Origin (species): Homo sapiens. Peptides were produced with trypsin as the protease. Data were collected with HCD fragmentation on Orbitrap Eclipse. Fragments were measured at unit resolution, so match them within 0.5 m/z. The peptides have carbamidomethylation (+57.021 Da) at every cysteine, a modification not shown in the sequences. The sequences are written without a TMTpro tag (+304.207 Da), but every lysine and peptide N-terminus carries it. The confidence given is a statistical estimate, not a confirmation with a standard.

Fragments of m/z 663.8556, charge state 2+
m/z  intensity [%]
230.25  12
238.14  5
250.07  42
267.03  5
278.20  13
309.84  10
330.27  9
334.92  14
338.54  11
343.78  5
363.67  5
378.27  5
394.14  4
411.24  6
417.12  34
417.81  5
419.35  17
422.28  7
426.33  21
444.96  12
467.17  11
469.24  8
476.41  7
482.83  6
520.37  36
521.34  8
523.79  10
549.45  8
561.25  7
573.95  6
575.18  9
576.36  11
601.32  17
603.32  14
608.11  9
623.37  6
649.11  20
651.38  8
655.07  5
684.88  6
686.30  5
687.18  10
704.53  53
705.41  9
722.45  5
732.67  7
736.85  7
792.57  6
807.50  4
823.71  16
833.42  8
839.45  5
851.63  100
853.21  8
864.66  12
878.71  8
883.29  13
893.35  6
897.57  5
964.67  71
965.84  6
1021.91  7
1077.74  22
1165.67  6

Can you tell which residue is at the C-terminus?
Cysteine, i.e. C.

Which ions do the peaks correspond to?
250.07,y2+ +AC
476.41,y4+ +LI
623.37,y5+ +F
807.50,y7+ +PS
419.35,b1+ +N
520.37,b2+ +T
704.53,b4+ +PS
851.63,b5+ +F
964.67,b6+ +L
1077.74,b7+ +I
655.07,precursor-H2O++
521.34,b2+ isotope
705.41,b4+ isotope
965.84,b6+ isotope

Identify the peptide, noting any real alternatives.
NTPSFLIAC, probability 0.99

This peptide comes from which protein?
Signal recognition particle receptor subunit beta (SRPRB, Q9Y5M8), residues 171 to 179.

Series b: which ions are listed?
b1, b2, b4, b5, b6 and b7.